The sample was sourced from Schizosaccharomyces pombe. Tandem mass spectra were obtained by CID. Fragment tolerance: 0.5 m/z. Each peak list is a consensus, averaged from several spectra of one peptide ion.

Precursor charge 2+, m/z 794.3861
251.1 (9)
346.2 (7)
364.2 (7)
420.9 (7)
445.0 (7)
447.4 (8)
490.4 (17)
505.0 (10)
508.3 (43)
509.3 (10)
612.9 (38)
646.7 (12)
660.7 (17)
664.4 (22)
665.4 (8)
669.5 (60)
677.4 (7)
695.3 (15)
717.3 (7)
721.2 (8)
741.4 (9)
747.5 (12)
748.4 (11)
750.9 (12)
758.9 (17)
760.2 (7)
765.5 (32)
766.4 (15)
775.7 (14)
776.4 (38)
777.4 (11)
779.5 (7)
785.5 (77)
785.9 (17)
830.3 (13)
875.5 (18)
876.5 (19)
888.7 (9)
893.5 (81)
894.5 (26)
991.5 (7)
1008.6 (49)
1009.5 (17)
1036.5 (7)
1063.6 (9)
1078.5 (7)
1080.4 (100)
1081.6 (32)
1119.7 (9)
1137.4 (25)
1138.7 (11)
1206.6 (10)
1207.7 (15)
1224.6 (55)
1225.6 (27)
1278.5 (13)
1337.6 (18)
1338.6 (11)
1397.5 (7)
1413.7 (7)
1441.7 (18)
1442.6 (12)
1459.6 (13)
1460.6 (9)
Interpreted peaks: y4 at 508.3, y5 +R at 664.4, y6 +T at 765.5, y7 +Q at 893.5, y7++ at 447.4, y8 +D at 1008.6, y8++ at 505.0, y10 +SE at 1224.6, y10++ at 612.9, y11 +L at 1337.6, y11++ at 669.5, y12++ +Y at 750.9, b2 +SY at 251.1, b3 +L at 364.2, b6 +SED at 695.3, b9 +QTR at 1080.4, b11 +PT at 1278.5, b12 +Y at 1441.7, y6-H2O at 747.5, y7-H2O at 875.5, y7-NH3 at 876.5, y8-NH3 at 991.5, y10-H2O at 1206.6, b3-H2O at 346.2, b6-H2O at 677.4, a12 at 1413.7, precursor-H2O++ at 785.5, y4 iso1 at 509.3, y5 iso1 at 665.4, y6 iso1 at 766.4, y7 iso1 at 894.5, y8 iso1 at 1009.5, b9 iso1 at 1081.6, y10 iso1 at 1225.6, y11 iso1 at 1338.6, b12 iso1 at 1442.6
Leading candidate: SYLSEDQTRPTYK
Posterior probability: 99%
Other candidates: none
Theoretical neutral mass: 1586.7577 Da | Intensity explained: 73% | From protein: Pentafunctional AROM polypeptide (aro1, Q9P7R0) | Residues: 977-989 | Organism: Schizosaccharomyces pombe | Residues the ladder does not order: S4-E5, P10-T11